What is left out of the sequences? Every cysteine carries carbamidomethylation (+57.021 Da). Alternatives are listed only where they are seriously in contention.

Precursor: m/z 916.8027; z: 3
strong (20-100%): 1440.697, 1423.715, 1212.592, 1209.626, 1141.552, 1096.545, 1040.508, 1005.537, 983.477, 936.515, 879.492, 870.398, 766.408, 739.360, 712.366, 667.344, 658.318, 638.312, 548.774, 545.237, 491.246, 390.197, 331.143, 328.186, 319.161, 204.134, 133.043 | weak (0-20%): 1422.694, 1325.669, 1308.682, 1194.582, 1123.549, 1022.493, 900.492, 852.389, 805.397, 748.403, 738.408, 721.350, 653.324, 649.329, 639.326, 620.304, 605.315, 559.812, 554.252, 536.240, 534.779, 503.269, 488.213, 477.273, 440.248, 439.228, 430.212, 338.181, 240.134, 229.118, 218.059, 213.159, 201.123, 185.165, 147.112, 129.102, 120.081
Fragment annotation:
b7 766.408
y10 1040.508
y11 1141.552
y3 319.161
b8 879.492
y8 870.398
b10 1096.545
y7 739.360
y12 1212.592
y5 491.246
y2 204.134
y9 983.477
int IGC 331.143
y4 390.197
b6 667.344
b13 1423.715
y6 638.312
b13 2+ 712.366
y14 1440.697
b10 2+ 548.774
b11 1209.626
int DLV 328.186
b9 936.515
immonium C(cam) 133.043
int GC 218.059
b5 554.252
b7-H2O 748.403
y12-H2O 1194.582
int VIGC 430.212
y14-H2O 1422.694
b12 1308.682
b11 2+ 605.315
int LV-CO 185.165
y13 1325.669
y10-H2O 1022.493
b5-H2O 536.240
y1-H2O 129.102
int DL 229.118
y11-H2O 1123.549
b2 201.123
y7-H2O 721.350
y1 147.112
a7 738.408
y8-H2O 852.389
int LV 213.159
y6-H2O 620.304
b4 439.228
b6-H2O 649.329
b8 2+ 440.248
int CLVD 488.213
immonium F 120.081
b3 338.181
Rank 1: ISHTDLVIGCLVDLATGLMTFTAN(deam)GK, high, 99%
Modifications: deamidation on N24 | Share of listed intensity explained: 88% | Cleavages seen: 24 of 25 | Source protein: Ryanodine receptor 1 (Ryr1, E9PZQ0) | Residues: 1510-1535 | Protein's organism: Mus musculus | Residues the ladder does not order: I1-S2

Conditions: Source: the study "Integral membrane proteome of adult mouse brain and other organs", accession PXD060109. Species sampled: Mus musculus. The proteins had been digested by trypsin.